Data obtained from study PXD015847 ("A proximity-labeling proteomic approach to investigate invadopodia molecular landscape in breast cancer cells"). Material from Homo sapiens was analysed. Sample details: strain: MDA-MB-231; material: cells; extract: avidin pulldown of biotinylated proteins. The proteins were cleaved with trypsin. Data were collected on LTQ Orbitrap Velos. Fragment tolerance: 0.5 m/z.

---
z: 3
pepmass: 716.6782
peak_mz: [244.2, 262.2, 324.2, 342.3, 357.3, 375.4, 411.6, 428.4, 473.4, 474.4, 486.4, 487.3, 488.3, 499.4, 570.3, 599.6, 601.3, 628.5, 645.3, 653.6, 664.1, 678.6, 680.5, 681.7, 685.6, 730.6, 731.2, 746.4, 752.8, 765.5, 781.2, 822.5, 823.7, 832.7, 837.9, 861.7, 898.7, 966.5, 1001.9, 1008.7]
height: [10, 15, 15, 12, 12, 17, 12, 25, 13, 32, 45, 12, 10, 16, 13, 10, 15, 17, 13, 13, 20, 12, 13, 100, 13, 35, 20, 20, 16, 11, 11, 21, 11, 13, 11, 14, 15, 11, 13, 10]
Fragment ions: none
Call: no reliable match